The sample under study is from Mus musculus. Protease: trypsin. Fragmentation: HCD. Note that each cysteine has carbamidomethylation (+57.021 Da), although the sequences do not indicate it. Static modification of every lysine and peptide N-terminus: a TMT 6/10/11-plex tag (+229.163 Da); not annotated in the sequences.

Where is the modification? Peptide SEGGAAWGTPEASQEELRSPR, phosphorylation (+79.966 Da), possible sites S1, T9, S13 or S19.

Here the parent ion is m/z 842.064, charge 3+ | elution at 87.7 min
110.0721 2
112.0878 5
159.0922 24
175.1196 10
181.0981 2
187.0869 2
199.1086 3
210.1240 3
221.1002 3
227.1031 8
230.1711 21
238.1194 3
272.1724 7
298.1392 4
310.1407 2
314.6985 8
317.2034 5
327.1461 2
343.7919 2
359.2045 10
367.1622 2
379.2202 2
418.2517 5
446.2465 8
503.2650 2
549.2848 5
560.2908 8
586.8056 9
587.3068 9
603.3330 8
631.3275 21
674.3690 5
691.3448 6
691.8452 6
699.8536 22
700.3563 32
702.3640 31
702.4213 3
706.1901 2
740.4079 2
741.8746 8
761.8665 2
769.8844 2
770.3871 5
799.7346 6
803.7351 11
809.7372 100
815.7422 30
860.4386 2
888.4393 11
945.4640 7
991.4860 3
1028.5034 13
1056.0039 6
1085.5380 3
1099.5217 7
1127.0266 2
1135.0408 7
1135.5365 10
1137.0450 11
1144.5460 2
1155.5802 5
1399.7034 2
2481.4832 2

The evidence from y10++ at 586.8056 and y12++ at 699.8536 fits T9 and not S13. b5 at 631.3275, b6 at 702.3640 and b7 at 888.4393: consistent with T9, not with S1. T9, not S19, is consistent with y3 at 359.2045, y10++ at 586.8056 and y12++ at 699.8536. Site = T9; peptide = SEGGAAWGT(+79.97)PEASQEELRSPR.

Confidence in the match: secure
Peak annotations:
| m/z | ion |
|---|---|
| 112.09 | immonium R-NH3 |
| 159.09 | immonium W |
| 175.12 | y1 |
| 230.17 | cleaved tag |
| 272.17 | y2 |
| 298.14 | int(PEA) |
| 314.70 | y5++ |
| 317.20 | b1 |
| 359.20 | y3 |
| 379.22 | y6++ |
| 418.25 | a2 |
| 446.25 | b2 |
| 503.27 | b3 |
| 560.29 | b4 |
| 586.81 | y10++ |
| 587.31 | y10++ M+1 |
| 603.33 | a5 |
| 631.33 | b5 |
| 674.37 | a6 |
| 691.34 | y12-NH3++ |
| 691.85 | y12-NH3++ M+1 |
| 699.85 | y12++ |
| 700.36 | y12++ M+1 |
| 702.36 | b6 |
| 740.41 | y6-NH3 |
| 769.88 | y14-H3PO4++ |
| 888.44 | b7 |
| 945.46 | b8 |
| 1028.50 | b9-H3PO4 |
| 1155.58 | y10-NH3 |